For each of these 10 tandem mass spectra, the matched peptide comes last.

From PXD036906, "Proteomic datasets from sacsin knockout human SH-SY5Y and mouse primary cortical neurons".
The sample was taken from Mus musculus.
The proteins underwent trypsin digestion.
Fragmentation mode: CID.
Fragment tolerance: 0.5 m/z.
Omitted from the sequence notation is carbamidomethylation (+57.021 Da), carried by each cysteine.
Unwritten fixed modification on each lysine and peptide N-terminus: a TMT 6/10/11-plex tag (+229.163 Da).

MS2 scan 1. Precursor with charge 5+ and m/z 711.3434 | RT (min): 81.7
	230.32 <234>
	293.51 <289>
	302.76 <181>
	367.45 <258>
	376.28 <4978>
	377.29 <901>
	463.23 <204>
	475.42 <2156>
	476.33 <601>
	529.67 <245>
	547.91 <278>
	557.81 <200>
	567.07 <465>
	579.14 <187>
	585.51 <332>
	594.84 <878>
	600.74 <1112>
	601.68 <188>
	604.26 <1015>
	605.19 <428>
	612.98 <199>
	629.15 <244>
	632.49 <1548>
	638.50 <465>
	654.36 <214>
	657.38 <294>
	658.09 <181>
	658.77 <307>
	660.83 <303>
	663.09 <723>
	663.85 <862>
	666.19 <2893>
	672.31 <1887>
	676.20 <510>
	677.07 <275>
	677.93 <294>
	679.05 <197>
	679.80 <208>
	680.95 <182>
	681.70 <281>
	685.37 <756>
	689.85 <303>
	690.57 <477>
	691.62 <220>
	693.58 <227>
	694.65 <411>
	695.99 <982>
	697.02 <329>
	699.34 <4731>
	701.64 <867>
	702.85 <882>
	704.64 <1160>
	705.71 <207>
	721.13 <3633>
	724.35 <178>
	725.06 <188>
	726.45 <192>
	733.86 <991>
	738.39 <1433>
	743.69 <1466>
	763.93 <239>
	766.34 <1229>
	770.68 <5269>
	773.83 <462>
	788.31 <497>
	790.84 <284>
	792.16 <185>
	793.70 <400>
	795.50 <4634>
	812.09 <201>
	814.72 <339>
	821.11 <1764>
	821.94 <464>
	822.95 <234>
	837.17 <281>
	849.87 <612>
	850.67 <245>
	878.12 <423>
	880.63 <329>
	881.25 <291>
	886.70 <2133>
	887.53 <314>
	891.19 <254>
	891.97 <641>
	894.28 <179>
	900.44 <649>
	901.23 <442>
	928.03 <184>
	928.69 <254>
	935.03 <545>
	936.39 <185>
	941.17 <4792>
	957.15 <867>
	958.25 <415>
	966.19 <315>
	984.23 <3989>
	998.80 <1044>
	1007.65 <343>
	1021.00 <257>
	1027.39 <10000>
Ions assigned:
376.28: y1
377.29: y1 isotope
475.42: y2
476.33: y2 isotope
600.74: b13+++
604.26: y3
605.19: y3 isotope
672.31: b15+++
721.13: y10++
738.39: b4-H2O
743.69: b17+++
770.68: y11++
821.11: y12++
886.70: b21+++
941.17: b22+++
957.15: b14++
984.23: b23+++ or y15++
Proposed sequence: HNCDFCVHGNDITLTVDGRDTYEEVK (0.99)
Calculated mass: 3551.6815 Da | Error: -0.3 ppm | Cleavages seen: 10 of 25 | Protein: Ethanolamine-phosphate cytidylyltransferase (Pcyt2, Q922E4) | Organism: Mus musculus

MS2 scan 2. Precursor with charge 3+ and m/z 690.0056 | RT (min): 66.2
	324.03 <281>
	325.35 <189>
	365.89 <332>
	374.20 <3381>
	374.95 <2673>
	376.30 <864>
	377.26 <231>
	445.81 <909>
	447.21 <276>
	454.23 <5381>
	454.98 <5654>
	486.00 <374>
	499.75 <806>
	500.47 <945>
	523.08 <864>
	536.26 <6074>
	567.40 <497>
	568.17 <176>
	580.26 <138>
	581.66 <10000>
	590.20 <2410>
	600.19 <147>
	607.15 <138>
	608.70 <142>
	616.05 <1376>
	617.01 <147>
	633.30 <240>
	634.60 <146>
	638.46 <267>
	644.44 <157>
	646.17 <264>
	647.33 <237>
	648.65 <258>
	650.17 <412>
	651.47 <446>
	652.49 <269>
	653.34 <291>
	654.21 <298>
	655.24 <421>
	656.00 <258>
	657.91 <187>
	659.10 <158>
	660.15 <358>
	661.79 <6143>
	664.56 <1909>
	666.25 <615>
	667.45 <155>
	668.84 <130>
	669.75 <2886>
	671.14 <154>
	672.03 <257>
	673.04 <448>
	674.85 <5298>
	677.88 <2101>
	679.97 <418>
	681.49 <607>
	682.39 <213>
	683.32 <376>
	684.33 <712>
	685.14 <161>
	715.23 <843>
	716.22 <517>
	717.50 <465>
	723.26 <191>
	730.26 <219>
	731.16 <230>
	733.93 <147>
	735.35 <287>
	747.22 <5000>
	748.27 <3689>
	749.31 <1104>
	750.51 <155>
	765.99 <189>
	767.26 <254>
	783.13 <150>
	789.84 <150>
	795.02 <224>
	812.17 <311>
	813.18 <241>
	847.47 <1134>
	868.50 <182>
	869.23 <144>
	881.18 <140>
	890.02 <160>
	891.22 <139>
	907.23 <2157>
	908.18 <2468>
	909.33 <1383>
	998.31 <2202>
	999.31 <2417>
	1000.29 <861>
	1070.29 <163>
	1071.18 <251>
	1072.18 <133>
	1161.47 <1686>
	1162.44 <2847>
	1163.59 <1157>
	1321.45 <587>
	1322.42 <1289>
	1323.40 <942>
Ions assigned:
374.20: y4++
376.30: y1
377.26: y1 isotope
454.23: y5++
499.75: b7++
536.26: y2
581.66: b8++
650.17: y3
661.79: b9++
715.23: b5
730.26: y4-NH3
747.22: y4
812.17: b6
907.23: y5
998.31: b7
1161.47: b8
1321.45: b9
Proposed sequence: LGAEDPWYCPNCK (0.99)
Calculated mass: 2066.9960 Da | Error: -0.5 ppm | Cleavages seen: 8 of 12 | Protein: Ubiquitin carboxyl-terminal hydrolase 15 (Usp15, Q8R5H1) | Organism: Mus musculus

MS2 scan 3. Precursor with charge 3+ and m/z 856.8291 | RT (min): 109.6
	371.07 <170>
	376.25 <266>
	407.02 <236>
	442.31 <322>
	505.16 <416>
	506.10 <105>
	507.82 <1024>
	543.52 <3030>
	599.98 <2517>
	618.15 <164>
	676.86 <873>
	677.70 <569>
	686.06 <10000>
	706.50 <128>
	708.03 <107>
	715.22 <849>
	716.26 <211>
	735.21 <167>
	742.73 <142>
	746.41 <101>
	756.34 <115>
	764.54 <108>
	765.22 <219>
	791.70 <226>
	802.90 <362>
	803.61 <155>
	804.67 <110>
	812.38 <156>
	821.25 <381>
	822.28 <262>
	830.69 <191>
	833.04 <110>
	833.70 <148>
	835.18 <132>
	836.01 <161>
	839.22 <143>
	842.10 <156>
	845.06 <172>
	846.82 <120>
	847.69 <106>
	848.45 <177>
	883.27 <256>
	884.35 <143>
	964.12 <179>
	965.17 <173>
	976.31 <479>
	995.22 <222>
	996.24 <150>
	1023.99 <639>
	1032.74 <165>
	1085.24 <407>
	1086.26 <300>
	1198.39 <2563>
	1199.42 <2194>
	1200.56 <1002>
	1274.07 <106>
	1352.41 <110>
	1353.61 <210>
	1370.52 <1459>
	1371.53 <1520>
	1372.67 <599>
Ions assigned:
376.25: y1
505.16: y2
506.10: y2 isotope
507.82: b8++
543.52: b9++
599.98: b10++ or y3-H2O
676.86: y10-H2O++
686.06: y10++
715.22: b5
716.26: b5 isotope
802.90: b14++
883.27: b7
884.35: b7 isotope
1198.39: b10
1199.42: b10 isotope
1353.61: y10-NH3
1370.52: y10
1371.53: y10 isotope
Proposed sequence: IGMAIPAMAIPPVIMNTLEK (0.99)
Calculated mass: 2567.4659 Da | Error: -0.2 ppm | Cleavages seen: 8 of 19 | Protein: Sideroflexin-3 (Sfxn3, Q91V61) | Organism: Mus musculus

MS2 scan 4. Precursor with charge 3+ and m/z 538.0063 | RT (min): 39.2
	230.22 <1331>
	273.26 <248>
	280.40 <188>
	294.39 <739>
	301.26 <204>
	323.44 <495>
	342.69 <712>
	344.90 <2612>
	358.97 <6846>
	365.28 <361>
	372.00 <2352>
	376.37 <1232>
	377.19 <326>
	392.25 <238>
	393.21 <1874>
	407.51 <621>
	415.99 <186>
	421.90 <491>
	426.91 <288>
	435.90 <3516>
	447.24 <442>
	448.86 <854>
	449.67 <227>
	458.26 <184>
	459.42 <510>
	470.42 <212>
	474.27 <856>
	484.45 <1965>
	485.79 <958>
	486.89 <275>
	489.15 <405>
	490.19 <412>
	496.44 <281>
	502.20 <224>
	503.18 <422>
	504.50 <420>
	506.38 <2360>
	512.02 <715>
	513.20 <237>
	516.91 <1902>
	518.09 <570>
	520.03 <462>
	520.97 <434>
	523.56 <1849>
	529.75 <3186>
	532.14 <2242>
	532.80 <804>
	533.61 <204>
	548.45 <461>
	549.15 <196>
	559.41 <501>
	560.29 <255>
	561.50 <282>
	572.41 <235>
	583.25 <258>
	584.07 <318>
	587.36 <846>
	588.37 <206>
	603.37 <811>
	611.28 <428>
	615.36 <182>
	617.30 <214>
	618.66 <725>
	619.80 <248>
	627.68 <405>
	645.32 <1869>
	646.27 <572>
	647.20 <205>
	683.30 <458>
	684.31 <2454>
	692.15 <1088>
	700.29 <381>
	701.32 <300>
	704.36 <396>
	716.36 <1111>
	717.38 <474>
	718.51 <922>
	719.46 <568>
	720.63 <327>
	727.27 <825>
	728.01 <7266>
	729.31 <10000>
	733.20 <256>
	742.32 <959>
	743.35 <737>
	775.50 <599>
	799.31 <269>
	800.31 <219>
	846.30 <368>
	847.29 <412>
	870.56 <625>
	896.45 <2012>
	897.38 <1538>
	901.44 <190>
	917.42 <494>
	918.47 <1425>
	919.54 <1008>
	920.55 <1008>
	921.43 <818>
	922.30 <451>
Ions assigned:
358.97: b2++
372.00: y5++
435.90: b4++
447.24: y2
448.86: y7++
484.45: b5++
532.14: parent-H2O+++
532.80: b6++
587.36: b1
588.37: b1 isotope
645.32: y4
646.27: y4 isotope
716.36: b2
717.38: b2 isotope
742.32: y5
799.31: y6
870.56: b4
896.45: y7
Proposed sequence: KEPGPPTAK (0.99)
Calculated mass: 1610.9964 Da | Error: +0.4 ppm | Cleavages seen: 7 of 8 | Protein: Zinc finger protein with KRAB and SCAN domains 1 (Zkscan1, Q8BGS3) | Organism: Mus musculus

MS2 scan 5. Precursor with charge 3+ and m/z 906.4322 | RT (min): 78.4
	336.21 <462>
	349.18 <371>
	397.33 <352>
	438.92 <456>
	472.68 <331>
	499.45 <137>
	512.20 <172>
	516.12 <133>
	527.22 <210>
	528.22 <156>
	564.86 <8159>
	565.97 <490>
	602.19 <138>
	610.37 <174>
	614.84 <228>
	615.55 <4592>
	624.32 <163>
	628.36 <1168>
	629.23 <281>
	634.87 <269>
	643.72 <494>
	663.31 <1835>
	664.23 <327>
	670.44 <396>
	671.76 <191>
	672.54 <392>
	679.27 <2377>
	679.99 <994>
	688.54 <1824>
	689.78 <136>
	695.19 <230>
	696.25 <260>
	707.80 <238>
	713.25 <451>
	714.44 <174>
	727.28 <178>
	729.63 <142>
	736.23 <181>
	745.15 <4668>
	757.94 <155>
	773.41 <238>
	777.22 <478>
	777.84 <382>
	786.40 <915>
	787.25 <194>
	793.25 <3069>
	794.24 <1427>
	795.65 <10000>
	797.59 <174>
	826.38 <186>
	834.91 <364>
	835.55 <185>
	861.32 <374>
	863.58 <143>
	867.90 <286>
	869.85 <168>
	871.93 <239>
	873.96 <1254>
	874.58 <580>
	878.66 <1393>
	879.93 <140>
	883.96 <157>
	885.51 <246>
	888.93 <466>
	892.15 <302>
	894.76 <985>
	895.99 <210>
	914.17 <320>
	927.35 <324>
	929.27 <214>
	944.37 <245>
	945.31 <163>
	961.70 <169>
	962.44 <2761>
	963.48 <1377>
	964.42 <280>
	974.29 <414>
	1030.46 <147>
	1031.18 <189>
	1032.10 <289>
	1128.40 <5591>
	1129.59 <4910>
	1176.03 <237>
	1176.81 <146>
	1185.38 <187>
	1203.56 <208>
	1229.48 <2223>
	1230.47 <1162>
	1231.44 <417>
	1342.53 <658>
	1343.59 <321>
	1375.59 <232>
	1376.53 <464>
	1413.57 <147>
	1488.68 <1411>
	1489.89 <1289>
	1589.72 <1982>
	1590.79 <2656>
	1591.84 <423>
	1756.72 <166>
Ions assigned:
349.18: y3
564.86: y10++
615.55: y11++
643.72: b12-H2O++
663.31: b5
664.23: b5 isotope
679.27: y6-NH3 or b13-H2O++
688.54: b13++
696.25: y6
707.80: y13++
745.15: b14++
786.40: b15-H2O++
793.25: y7
794.24: y7 isotope
795.65: b15++
834.91: b16-H2O++
861.32: b7
873.96: parent-H3PO4+++
878.66: y17++
944.37: b8-H2O
945.31: b8-H2O isotope
962.44: b8
963.48: b8 isotope
974.29: y8
1030.46: y10-H3PO4
1128.40: y10
1129.59: y10 isotope
1176.03: b22-H2O++
1203.56: b11
1229.48: y11
1230.47: y11 isotope
1342.53: y12
1343.59: y12 isotope
1375.59: b13
1413.57: y13
1488.68: b14
1589.72: b15
Proposed sequence: SGTSTPTTPGSTAITPGT(+79.97)PPSYSSR (0.99)
Calculated mass: 2716.2796 Da | Error: -1.8 ppm | Cleavages seen: 12 of 24 | Protein: Microtubule-associated protein 2 (Map2, P20357) | Organism: Mus musculus

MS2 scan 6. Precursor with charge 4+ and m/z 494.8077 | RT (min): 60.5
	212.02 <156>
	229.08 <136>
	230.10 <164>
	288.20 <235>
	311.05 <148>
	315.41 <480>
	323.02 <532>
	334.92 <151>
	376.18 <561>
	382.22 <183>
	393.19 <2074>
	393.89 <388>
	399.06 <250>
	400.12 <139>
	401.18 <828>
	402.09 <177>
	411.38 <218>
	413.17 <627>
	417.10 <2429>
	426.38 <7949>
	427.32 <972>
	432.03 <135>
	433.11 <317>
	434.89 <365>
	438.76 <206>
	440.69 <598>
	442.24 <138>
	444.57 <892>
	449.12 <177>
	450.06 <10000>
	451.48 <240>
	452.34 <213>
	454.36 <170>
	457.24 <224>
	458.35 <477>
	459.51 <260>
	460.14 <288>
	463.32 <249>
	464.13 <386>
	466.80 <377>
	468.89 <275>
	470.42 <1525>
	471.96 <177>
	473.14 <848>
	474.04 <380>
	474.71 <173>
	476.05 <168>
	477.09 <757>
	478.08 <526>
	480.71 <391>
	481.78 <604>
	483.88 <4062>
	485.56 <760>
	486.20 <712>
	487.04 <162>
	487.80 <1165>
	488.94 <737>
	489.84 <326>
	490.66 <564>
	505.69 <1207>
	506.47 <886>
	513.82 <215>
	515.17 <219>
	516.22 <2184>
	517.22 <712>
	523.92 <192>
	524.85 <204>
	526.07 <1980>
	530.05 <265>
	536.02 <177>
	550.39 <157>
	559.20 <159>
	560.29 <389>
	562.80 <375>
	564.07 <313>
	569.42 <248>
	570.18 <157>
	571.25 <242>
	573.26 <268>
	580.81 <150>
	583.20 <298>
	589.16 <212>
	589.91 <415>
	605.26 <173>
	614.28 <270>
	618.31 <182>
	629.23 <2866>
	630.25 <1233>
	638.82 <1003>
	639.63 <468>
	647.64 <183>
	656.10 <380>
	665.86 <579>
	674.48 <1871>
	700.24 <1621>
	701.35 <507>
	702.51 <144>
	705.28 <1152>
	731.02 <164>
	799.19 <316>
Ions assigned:
288.20: y2
393.19: b6+++
401.18: y3
402.09: y3 isotope
426.38: b7+++
450.06: b8+++
483.88: b4++
487.80: b9+++
505.69: y9++
516.22: y4
517.22: y4 isotope
526.07: b10+++
629.23: y5
630.25: y5 isotope
638.82: b7++
674.48: b8++
700.24: y6
701.35: y6 isotope
Proposed sequence: EHKLPNVALDLLR (0.99)
Calculated mass: 1975.1984 Da | Error: +1.7 ppm | Cleavages seen: 7 of 12 | Protein: Myb-binding protein 1A (Mybbp1a, Q7TPV4) | Organism: Mus musculus

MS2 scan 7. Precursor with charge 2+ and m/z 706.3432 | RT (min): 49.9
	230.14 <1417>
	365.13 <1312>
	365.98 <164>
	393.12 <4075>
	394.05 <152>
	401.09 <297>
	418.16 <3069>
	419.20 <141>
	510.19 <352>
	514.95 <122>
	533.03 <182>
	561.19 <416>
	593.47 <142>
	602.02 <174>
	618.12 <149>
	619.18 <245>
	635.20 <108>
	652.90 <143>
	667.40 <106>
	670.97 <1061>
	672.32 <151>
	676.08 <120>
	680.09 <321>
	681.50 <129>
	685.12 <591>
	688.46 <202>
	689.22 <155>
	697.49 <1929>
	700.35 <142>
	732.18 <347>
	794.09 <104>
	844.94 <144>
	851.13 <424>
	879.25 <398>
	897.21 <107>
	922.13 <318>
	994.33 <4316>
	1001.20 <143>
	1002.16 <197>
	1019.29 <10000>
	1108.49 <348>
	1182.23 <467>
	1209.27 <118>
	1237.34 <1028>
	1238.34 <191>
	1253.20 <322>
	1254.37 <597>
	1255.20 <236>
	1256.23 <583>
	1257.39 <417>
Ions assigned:
365.13: a1
393.12: b1
394.05: b1 isotope
401.09: y3-NH3
418.16: y3
419.20: y3 isotope
510.19: y9++
561.19: b3
680.09: y5
697.49: parent-H2O++
732.18: b5
851.13: y7
879.25: b6
922.13: y8
994.33: b7
1019.29: y9
1108.49: b8
1237.34: b9
1238.34: b9 isotope
Proposed sequence: YPAGNFDNER (0.99)
Calculated mass: 1410.6731 Da | Error: -0.9 ppm | Cleavages seen: 8 of 9

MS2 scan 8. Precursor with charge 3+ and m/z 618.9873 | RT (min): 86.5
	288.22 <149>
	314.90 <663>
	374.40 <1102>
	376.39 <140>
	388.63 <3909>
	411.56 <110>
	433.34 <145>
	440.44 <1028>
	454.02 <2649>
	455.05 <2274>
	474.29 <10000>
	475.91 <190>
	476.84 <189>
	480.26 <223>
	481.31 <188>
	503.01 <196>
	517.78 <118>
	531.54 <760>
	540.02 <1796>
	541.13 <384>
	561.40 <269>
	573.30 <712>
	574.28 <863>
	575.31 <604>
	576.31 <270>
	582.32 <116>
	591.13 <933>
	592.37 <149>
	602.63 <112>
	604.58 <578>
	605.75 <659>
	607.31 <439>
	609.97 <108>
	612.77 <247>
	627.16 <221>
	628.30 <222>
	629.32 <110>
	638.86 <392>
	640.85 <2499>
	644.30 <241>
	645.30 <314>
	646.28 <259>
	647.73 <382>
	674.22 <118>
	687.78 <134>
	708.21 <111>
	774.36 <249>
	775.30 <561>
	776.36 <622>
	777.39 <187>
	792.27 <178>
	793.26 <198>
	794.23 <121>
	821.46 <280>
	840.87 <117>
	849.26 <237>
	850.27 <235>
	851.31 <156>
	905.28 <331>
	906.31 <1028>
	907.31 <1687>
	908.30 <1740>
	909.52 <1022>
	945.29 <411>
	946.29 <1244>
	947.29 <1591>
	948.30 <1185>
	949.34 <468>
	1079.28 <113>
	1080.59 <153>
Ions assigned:
388.63: y6++
480.26: a2
561.40: y4
574.28: y9++
591.13: b8++
638.86: b9-H2O++
775.30: y6
776.36: b11++
821.46: b5
Proposed sequence: DYSLIMQTLQEER (0.90)
Calculated mass: 1853.9396 Da | Error: +0.3 ppm | Cleavages seen: 6 of 12 | Protein: Transmembrane and coiled-coil domains protein 1 (Tmcc1, Q69ZZ6) | Organism: Mus musculus

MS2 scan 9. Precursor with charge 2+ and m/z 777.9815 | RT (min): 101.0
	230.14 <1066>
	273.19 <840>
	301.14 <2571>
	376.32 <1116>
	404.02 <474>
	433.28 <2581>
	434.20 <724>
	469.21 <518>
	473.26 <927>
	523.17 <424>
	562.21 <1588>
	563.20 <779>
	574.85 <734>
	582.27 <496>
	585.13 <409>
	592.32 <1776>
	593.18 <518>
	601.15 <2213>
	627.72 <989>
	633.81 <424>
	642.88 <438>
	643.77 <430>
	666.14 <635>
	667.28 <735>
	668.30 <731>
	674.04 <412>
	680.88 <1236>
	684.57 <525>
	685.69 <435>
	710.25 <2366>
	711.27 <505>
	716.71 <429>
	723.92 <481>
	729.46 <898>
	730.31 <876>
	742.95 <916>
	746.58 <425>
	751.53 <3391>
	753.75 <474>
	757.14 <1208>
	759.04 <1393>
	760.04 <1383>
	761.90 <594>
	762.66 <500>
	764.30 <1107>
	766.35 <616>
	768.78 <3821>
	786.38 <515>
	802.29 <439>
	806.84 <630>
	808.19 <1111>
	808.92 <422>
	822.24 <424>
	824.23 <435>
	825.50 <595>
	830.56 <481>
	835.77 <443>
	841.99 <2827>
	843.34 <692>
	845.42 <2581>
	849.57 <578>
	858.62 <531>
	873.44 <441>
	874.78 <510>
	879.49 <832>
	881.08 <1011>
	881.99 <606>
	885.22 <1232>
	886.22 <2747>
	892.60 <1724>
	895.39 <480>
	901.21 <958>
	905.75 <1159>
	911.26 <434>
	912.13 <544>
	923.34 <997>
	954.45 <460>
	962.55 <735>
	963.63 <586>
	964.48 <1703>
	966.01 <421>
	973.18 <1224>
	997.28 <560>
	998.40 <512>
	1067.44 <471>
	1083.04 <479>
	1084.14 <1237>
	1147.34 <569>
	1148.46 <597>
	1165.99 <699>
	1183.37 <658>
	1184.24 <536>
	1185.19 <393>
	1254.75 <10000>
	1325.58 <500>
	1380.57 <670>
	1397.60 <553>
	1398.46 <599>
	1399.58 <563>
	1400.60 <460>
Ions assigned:
273.19: a1
301.14: b1
469.21: b3
582.27: b4
627.72: y11++
710.25: b5
711.27: b5 isotope
768.78: parent-H2O++
845.42: y7
1067.44: b8
1254.75: y11
Proposed sequence: APALQPLFSLIR (0.95)
Calculated mass: 1553.9496 Da | Error: -0.8 ppm | Cleavages seen: 5 of 11 | Protein: Consortin (Cnst, Q8CBC4) | Organism: Mus musculus

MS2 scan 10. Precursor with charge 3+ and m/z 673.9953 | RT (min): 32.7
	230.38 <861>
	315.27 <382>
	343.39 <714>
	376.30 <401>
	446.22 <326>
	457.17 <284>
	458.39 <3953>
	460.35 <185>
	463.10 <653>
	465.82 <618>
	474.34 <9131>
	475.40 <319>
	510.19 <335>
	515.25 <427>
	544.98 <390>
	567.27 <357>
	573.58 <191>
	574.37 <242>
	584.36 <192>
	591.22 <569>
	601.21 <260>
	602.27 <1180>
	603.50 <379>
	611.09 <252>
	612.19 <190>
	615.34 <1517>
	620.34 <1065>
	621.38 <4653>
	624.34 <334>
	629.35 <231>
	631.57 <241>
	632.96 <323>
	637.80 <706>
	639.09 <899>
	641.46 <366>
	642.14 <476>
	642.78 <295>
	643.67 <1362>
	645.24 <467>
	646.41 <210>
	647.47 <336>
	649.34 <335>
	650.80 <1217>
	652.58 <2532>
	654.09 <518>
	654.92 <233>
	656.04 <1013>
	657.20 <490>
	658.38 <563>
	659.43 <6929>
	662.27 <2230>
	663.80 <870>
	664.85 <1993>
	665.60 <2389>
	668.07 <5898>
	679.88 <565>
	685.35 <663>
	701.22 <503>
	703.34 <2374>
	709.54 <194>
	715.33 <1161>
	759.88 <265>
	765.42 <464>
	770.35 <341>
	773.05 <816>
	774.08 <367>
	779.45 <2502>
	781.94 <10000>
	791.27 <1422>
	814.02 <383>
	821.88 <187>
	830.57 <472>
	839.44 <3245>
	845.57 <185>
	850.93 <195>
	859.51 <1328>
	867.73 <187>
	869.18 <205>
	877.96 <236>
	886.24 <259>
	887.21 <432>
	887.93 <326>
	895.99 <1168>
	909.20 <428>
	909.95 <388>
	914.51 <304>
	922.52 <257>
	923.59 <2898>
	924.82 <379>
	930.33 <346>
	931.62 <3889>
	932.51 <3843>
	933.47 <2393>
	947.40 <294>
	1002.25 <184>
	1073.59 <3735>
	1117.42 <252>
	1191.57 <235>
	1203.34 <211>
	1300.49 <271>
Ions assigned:
315.27: a1
458.39: b2
463.10: y3
474.34: y7++
515.25: b3
567.27: y9++
591.22: y4
602.27: b4
615.34: b10++
645.24: y5-NH3
646.41: y5-NH3 isotope
650.80: y11-NH3++ or y11-H2O++
659.43: y11++
662.27: y5
668.07: parent-H2O+++
679.88: b11++
685.35: b5-H2O
703.34: b5
715.33: b12++
773.05: y14-H2O++
779.45: b13++
781.94: y14++
791.27: y6
839.44: y15++
859.51: b14++
923.59: b15++
947.40: y7
1073.59: b9
Proposed sequence: IDGSTPSADREAQCQR (0.99)
Calculated mass: 2018.9643 Da | Error: -0.1 ppm | Cleavages seen: 13 of 15 | Protein: SWI/SNF-related matrix-associated actin-dependent regulator of chromatin subfamily A-like protein 1 (Smarcal1, Q8BJL0) | Organism: Mus musculus